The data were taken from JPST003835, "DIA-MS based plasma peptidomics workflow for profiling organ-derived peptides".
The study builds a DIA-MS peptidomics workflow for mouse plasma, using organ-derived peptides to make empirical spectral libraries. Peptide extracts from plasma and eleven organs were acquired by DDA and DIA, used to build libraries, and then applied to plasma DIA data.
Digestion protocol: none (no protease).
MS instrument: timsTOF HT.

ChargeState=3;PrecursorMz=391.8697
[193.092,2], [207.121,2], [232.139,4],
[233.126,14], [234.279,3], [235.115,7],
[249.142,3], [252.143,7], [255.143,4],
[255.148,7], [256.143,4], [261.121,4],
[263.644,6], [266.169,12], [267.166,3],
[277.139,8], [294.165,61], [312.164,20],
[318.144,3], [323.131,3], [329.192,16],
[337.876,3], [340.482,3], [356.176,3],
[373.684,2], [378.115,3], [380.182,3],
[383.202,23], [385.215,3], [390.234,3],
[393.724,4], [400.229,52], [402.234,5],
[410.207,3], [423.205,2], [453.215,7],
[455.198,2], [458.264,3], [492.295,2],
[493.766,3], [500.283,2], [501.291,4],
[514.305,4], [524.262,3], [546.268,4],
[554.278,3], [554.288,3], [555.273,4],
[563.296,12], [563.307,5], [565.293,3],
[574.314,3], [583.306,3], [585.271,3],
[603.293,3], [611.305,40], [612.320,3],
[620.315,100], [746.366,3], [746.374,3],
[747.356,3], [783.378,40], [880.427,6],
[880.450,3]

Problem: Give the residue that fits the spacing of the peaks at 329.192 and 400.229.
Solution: For a gap of 71.037, the match is alanine (A), with residue mass 71.037.

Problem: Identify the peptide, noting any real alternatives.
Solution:
* RHPYGYAGPR (near certain, 99%)

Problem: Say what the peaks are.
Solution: 233.13 -> PY-CO internal, 255.14 -> y2-NH3, 261.12 -> PY internal, 266.17 -> a2, 277.14 -> b2-NH3, 294.17 -> b2, 312.16 -> y3-NH3, 318.14 -> PYG internal, 329.19 -> y3, 383.20 -> y4-NH3, 400.23 -> y4, 423.21 -> b7^2, 546.27 -> y5-NH3, 554.29 -> b4, 563.30 -> y5, 583.31 -> a5, 603.29 -> y6-NH3, 611.31 -> b5, 620.32 -> y6, 783.38 -> y7, 880.43 -> y8

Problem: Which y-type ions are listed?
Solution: y3, y4, y5, y6, y7 and y8.

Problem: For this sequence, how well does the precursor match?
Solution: Theory gives m/z 391.8686; the error is then +2.8 ppm.